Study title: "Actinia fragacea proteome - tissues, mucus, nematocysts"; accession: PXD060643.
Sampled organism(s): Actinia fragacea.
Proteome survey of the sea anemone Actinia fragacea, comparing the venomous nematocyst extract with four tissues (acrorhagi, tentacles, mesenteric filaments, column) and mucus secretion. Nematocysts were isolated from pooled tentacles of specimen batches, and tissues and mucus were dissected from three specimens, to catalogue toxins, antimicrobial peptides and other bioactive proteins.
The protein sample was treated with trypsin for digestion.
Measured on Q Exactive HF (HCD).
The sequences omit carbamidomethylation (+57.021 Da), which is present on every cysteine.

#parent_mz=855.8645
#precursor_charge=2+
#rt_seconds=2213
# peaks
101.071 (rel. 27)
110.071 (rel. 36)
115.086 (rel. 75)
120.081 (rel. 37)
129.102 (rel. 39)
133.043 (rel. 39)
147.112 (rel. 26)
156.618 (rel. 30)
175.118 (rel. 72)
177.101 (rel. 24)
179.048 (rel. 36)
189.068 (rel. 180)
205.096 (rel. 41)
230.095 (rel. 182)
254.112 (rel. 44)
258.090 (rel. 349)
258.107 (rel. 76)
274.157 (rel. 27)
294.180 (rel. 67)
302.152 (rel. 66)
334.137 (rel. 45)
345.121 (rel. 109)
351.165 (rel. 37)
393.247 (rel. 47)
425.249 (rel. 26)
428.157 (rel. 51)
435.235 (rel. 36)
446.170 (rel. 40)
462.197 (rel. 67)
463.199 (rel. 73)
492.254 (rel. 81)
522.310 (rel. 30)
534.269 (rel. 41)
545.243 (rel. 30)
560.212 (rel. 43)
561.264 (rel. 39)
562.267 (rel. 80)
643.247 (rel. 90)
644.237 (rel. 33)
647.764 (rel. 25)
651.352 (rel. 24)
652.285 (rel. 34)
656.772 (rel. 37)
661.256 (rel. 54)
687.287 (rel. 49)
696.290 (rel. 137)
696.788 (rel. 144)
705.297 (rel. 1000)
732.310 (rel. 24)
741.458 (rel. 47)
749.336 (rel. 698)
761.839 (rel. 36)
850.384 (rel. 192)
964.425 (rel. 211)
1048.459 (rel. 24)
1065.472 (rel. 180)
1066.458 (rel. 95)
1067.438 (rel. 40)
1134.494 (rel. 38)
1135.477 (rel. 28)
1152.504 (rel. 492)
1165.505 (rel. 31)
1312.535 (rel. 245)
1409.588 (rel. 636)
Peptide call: MGIPCSTNTPCGPYR
Match probability: 0.90
Other possibilities: none found
Theoretical neutral mass: 1709.7324 Da
Mass error: -10.5 ppm
Share of listed intensity explained: 78%
Protein: Uncharacterized protein LOC116297541 (LOC116297541, A0A6P8I287)
Order not fixed by the main ion series: M1-G2, P13-Y14
Ions assigned: y1 (175.118), y3 (435.235), y4 (492.254), y5 (652.285), y6 (749.336), y7 (850.384), y8 (964.425), y9 (1065.472), y10 (1152.504), y11 (1312.535), y11++ (656.772), y12 (1409.588), y12++ (705.297), y13++ (761.839), b2 (189.068), b3 (302.152), y6-NH3 (732.310), y10-H2O (1134.494), y10-NH3 (1135.477), y11-H2O++ (647.764), y12-H2O++ (696.290), y12-NH3++ (696.788), a3 (274.157), PC-CO internal (230.095), PC internal (258.090), PCS internal (345.121), PCST internal (446.170), PCSTN internal (560.212), PCSTNT internal (661.256), imm(C(cam)) (133.043)